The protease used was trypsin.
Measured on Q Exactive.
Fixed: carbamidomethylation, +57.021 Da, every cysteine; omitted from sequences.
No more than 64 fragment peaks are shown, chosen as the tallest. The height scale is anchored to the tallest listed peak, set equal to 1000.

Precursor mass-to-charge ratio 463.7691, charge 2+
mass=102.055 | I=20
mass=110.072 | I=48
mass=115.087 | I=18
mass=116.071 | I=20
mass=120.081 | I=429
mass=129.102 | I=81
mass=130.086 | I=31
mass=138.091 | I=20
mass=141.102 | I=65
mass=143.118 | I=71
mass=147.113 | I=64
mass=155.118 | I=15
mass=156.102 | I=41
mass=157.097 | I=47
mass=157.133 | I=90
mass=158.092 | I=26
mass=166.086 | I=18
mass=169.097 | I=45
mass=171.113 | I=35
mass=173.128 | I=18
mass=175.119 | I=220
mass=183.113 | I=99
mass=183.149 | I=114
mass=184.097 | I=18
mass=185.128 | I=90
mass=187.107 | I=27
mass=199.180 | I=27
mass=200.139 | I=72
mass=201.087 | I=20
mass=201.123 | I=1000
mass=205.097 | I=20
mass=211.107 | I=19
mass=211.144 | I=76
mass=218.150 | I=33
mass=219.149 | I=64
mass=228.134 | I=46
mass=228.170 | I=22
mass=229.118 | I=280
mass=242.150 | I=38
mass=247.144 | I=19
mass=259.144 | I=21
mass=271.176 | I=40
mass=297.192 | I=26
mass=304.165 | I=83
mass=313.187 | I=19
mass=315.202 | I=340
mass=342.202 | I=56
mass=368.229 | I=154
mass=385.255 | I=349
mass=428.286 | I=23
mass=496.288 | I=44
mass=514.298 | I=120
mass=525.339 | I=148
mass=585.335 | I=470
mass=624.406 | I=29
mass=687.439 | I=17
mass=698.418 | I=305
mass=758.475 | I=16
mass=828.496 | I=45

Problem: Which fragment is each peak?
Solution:
mz,ion
102.055,immonium E
157.133,int. LA-CO
158.092,y1-NH3
175.119,y1
183.149,int. PI-CO
185.128,int. LA
201.087,int. AE
201.123,a2
211.107,b2-H2O
211.144,int. PI
229.118,b2
271.176,y2-NH3
342.202,b3
368.229,y3-NH3
385.255,y3
496.288,y4-H2O
514.298,y4
585.335,y5
698.418,y6

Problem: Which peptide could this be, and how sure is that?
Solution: DLLAEPIR (prob. 99%)

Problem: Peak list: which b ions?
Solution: b2 and b3.

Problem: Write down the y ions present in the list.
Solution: y1, y3, y4, y5 and y6.

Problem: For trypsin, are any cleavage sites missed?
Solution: None were missed.

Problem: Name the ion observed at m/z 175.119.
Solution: m/z 175.119 corresponds to y1, i.e. the last residue (R), charge 1+.